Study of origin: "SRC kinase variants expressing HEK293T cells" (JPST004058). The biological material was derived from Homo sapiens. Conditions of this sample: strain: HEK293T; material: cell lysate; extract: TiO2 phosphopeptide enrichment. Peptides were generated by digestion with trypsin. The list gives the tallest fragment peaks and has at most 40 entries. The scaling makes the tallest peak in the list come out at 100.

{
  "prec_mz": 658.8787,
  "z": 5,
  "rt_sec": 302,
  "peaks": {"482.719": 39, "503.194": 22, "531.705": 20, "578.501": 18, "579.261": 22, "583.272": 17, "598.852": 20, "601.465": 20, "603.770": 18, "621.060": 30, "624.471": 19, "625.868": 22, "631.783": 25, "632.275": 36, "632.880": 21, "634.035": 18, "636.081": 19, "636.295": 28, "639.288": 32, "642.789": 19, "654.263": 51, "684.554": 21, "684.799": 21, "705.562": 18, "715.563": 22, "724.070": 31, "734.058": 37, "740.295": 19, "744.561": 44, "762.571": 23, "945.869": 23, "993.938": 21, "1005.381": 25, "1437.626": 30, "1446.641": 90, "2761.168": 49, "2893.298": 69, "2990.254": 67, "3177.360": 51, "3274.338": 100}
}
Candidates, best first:
1) DGQGTAGGHGSGGGQRPGGGHGSGGGQGPGDGHGS[+79.9663]GGGK (prob. 0.60)
Ion assignments: 482.719 [y12-H3PO4++], 503.194 [y11++], 531.705 [y12++], 598.852 [y36^5], 603.770 [y15-H3PO4++], 624.471 [y37^5], 632.275 [y16-H3PO4++], 639.288 [prec-H3PO4^5], 993.938 [b24++], 1005.381 [y11+], 1446.641 [y36-H3PO4++], 2761.168 [y33+], 2990.254 [y36+]